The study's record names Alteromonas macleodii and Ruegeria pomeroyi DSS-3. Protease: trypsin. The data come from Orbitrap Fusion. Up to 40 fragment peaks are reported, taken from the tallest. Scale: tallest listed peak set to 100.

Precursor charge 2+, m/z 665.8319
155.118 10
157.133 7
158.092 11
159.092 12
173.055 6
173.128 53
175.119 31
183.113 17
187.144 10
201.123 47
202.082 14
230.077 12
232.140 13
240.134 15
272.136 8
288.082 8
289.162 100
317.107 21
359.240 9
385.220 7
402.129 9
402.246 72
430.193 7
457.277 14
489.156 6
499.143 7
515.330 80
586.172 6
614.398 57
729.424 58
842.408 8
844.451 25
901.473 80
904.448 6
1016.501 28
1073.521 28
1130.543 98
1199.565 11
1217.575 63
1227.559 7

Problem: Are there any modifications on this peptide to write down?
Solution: None to report.

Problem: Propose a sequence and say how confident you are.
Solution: LSGGDGDDVLLGGR
Confidence in the match: secure
Next best: none close

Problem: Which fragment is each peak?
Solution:
158.092	y1-NH3
173.055	int GD
173.128	a2
175.119	y1
183.113	b2-H2O
201.123	b2
202.082	int SGG
230.077	int GGD
232.140	y2
240.134	b3-H2O
272.136	y3-NH3
288.082	int DGD
289.162	y3
317.107	int SGGD
385.220	y4-NH3
402.246	y4
430.193	b5
515.330	y5
614.398	y6
729.424	y7
844.451	y8
901.473	y9
1016.501	y10
1073.521	y11
1130.543	y12
1199.565	y13-H2O
1217.575	y13